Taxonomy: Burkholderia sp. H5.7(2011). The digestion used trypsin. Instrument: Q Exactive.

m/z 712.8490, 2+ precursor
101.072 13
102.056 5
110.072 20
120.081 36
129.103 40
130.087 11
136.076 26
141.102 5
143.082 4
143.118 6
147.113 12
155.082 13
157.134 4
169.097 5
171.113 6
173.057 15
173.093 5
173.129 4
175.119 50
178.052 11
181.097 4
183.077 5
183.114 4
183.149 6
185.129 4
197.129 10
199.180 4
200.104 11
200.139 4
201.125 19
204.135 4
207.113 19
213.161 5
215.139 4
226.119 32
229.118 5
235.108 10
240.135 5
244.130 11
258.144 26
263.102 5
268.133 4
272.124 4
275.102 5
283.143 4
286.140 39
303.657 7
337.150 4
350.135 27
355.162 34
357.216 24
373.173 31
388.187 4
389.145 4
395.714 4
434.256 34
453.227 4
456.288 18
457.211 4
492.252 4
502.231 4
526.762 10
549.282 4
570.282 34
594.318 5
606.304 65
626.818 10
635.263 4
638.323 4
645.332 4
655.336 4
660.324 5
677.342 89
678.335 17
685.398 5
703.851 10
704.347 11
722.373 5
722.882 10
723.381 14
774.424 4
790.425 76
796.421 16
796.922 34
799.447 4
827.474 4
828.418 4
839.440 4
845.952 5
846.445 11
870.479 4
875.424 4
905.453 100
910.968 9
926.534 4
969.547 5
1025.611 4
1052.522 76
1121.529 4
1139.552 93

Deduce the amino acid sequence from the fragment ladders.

The precursor sits at m/z 712.8490 with charge 2+, so the neutral mass is 1423.683 Da.

The y series is read from the C-terminus and starts from water plus a proton (19.018):
y1 175.119: +156.101 = R
y3 434.256: +259.137 = tentatively K + M, order unknown
y4 549.282: +115.026 = D
y5 606.304: +57.022 = G
y6 677.342: +71.038 = A
y7 790.425: +113.083 = L/I
y8 905.453: +115.028 = D
y9 1052.522: +147.069 = F
y10 1139.552: +87.030 = S
MH+ minus the last y ion: 285.14 = tentatively E + R, or V + W, order unknown

The b ions, taken from the N-terminus, build up from a proton (1.007):
b2 173.057: +172.050 = tentatively D + G, order unknown
b3 286.140: +113.083 = L/I
b4 373.173: +87.033 = S
b6 635.263: +262.090 = tentatively D + F, or M + M, order unknown

That gives [172.050 Da]LSFDLAGD[259.137 Da]R; these steps do not settle the rest. Read L as L or I.

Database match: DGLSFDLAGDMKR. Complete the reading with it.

DG accounts for the 172.050 gap (calc. 172.048).
MK accounts for the 259.137 gap (calc. 259.135).
The whole peptide comes to 1423.677 Da, against 1423.683 measured.

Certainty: very high
Fragment ions: 175.119 (y_1) | 434.256 (y_3) | 549.282 (y_4) | 606.304 (y_5) | 677.342 (y_6) | 790.425 (y_7) | 395.714 (y_7++) | 905.453 (y_8) | 453.227 (y_8++) | 1052.522 (y_9) | 526.762 (y_9++) | 1139.552 (y_10) | 570.282 (y_10++) | 626.818 (y_11++) | 655.336 (y_12++) | 173.057 (b_2) | 286.140 (b_3) | 373.173 (b_4) | 635.263 (b_6) | 268.133 (b_3-H2O) | 355.162 (b_4-H2O) | 502.231 (b_5-H2O) | 258.144 (a_3) | 143.118 (internal-GL-CO) | 157.134 (internal-LA-CO) | 171.113 (internal-GL) | 173.129 (internal-LS-CO) | 183.114 (internal-LS-H2O) | 185.129 (internal-LA) | 201.125 (internal-LS) | 207.113 (internal-SF-CO) | 229.118 (internal-DL) | 235.108 (internal-SF) | 263.102 (internal-FD) | 350.135 (internal-SFD) | 120.081 (F immonium)